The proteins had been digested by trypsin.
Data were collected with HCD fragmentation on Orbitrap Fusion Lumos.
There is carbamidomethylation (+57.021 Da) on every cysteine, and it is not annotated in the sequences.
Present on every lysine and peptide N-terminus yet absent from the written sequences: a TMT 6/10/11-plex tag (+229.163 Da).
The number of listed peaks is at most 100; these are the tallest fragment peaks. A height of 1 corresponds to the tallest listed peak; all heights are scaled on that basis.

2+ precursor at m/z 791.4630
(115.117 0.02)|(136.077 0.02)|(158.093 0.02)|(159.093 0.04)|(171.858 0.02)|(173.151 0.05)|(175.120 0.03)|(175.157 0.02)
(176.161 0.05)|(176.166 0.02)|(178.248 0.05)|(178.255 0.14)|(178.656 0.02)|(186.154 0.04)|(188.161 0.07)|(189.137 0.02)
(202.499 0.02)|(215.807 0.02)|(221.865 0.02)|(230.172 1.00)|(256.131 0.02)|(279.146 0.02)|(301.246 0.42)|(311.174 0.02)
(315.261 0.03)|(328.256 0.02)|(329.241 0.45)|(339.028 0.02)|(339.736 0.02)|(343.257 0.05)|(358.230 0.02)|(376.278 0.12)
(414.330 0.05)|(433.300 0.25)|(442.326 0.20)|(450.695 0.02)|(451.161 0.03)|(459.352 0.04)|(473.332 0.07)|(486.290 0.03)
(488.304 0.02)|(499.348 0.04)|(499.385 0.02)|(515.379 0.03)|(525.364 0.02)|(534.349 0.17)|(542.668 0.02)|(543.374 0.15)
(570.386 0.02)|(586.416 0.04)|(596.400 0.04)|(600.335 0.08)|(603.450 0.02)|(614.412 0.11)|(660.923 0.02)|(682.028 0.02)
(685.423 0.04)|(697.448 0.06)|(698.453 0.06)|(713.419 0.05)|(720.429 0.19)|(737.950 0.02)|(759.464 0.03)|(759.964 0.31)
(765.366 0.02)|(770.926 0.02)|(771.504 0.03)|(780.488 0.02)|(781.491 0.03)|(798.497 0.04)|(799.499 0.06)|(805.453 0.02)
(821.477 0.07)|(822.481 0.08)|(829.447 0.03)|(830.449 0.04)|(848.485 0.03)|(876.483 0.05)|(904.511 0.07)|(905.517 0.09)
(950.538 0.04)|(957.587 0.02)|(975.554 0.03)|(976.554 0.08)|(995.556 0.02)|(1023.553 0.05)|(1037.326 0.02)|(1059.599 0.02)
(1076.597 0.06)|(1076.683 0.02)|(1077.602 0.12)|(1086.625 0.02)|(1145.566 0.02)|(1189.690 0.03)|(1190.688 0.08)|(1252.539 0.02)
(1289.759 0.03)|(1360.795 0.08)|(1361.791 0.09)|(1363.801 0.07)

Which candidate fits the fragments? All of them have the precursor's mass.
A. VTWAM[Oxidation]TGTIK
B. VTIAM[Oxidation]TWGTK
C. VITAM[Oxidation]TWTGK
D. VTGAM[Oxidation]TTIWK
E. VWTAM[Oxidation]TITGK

C, peptide VITAM[Oxidation]TWTGK. Number of matched b and y ions: 2 for A, 7 for B, 9 for C, 2 for D and 4 for E.

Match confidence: 99%
Ions assigned: 230.172 [intact tag]; 329.241 [b1]; 301.246 [a1]; 433.300 [y2]; 442.326 [b2]; 720.429 [y4]; 534.349 [y3]; 543.374 [b3]; 376.278 [y1]; 614.412 [b4]; 821.477 [y5]; 904.511 [y6-CH4SO]; 697.448 [b5-CH4SO]; 1076.597 [y8-CH4SO]; 414.330 [a2]; 798.497 [b6-CH4SO]; 159.093 [imm W]; 586.416 [a4]; 596.400 [b4-H2O]; 515.379 [a3]; 975.554 [y7-CH4SO]; 759.464 [precursor-CH4SO++]; 1189.690 [y9-CH4SO]; 525.364 [b3-H2O]